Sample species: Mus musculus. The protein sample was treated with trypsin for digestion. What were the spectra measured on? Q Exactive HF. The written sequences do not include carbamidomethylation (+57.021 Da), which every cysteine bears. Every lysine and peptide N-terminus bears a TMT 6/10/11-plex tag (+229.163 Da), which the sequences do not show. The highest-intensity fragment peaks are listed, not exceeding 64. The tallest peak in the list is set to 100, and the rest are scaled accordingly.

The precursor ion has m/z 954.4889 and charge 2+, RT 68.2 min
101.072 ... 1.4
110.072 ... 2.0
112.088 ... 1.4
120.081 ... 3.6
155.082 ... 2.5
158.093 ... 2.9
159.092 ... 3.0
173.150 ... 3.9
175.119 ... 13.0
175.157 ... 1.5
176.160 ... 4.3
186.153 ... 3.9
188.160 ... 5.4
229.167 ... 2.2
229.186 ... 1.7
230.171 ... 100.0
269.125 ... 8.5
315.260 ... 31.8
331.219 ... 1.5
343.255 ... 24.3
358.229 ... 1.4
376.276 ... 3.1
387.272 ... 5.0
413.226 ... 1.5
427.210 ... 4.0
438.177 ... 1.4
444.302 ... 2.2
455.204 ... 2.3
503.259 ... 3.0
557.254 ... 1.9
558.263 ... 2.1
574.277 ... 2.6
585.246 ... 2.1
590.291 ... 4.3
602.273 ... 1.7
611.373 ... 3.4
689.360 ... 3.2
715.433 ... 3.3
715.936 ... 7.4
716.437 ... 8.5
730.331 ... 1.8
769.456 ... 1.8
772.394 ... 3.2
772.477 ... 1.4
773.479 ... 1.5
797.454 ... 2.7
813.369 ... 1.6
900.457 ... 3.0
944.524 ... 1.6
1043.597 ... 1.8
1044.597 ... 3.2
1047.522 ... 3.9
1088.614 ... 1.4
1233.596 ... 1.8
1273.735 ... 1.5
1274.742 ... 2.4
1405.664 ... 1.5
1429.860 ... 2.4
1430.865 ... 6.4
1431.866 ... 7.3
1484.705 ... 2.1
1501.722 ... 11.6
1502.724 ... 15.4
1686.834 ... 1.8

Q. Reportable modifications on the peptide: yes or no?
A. Yes, the peptide carries oxidation on M8.

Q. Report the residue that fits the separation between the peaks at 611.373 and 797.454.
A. A gap of 186.081 fits tryptophan (W), residue mass 186.079.

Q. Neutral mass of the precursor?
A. The expression (m/z − 1.00728) × 2 evaluates to 1906.963 Da.

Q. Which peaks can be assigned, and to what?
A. 230.171 [cleaved tag]; 315.260 [a1]; 343.255 [b1]; 1502.724 [y13-64 13C]; 175.119 [y1]; 1501.722 [y13-64]; 269.125 [internal PGN]; 590.291 [y5]; 1047.522 [y9-64]; 120.081 [imm. F]; 611.373 [b4]; 689.360 [y6]; 772.394 [y7-64]; 900.457 [y8-64]; 503.259 [y4]; 159.092 [imm. W]; 158.093 [y1-17]; 797.454 [b5]; 455.204 [internal PGNW]; 1233.596 [y10-64]; 769.456 [a5]; 730.331 [internal PGNWFQ]; 602.273 [internal PGNWF]; 944.524 [b6]; 112.088 [imm. R-17]; 101.072 [imm. Q]

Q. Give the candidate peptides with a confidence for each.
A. {"IPGNWFQM(ox)VSAQER": 0.99}

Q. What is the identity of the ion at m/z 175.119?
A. m/z 175.119 is identified as y1, representing the last residue (R), charge 1+.

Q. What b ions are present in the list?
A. b1, b4, b5 and b6.